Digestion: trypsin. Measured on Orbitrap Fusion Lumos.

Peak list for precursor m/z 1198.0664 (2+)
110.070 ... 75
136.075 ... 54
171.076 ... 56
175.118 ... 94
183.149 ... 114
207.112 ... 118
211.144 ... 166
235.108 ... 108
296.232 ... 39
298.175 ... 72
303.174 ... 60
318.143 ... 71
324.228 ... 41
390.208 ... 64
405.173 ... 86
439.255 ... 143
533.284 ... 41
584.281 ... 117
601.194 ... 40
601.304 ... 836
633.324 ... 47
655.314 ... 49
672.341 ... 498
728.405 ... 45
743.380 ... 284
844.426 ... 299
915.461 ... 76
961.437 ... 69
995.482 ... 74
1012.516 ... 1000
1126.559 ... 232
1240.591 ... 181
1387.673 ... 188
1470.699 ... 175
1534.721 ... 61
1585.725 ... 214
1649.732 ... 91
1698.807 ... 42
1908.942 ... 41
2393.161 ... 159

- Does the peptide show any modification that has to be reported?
  Yes, oxidation on M9.

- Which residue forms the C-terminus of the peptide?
  R = arginine.

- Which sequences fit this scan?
  AYTSPLIDM[Oxidation]FNNPATAAPNSQR
Match probability: 0.99

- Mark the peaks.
  136.075: imm. Y | 175.118: y1 | 183.149: internal-PL-28 | 207.112: a2 | 211.144: internal-PL | 235.108: b2 | 298.175: internal-SPL | 303.174: y2 | 318.143: b3-18 | 324.228: internal-PLI | 390.208: y3 | 405.173: b4-18 | 439.255: internal-PLID | 584.281: y5-17 | 601.304: y5 | 633.324: b6 | 655.314: y6-17 | 672.341: y6 | 743.380: y7 | 844.426: y8 | 915.461: y9 | 995.482: y10-17 | 1012.516: y10 | 1126.559: y11 | 1240.591: y12 | 1387.673: y13 | 1470.699: y14-64 | 1585.725: y15-64 | 1649.732: y15 | 1698.807: y16-64 | 1908.942: y18-64

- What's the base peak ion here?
  The ion at m/z 1012.516 is y10, corresponding to the last 10 residues (PATAAPNSQR), charge 1+.